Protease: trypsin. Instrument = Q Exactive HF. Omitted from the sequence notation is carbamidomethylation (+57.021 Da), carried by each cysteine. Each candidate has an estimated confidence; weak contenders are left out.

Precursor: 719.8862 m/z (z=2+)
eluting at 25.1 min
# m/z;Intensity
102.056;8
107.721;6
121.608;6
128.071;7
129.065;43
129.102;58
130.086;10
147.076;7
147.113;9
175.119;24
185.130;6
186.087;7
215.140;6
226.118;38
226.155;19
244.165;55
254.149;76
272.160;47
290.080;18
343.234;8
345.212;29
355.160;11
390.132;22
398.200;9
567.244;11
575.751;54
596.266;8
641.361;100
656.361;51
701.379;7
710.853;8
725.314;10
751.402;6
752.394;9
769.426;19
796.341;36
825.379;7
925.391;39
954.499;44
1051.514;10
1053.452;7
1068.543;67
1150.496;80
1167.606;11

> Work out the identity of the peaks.
- y1, 147.113
- y2, 244.165
- y3, 345.212
- y6, 641.361
- y7, 769.426
- y9, 954.499
- y10, 1068.543
- y11, 1167.606
- b3, 272.160
- y1-H2O, 129.102
- y1-NH3, 130.086
- y2-H2O, 226.155
- y7-H2O, 751.402
- y7-NH3, 752.394
- y10-NH3, 1051.514
- b3-H2O, 254.149
- internal GQ, 186.087
- internal QP, 226.118
- internal PAQT, 398.200

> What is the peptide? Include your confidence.
ASIVNGQQPAQTPK, high

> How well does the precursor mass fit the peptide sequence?
The expected m/z is 719.8861, making the error +0.2 ppm.

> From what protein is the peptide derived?
Nucleosome-remodeling factor subunit NURF301 (A0A7M7TAX7), residues 2271 to 2284; number of other genes with the same peptide: 4.

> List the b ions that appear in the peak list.
b3.

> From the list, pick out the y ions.
y1, y2, y3, y6, y7, y9, y10 and y11.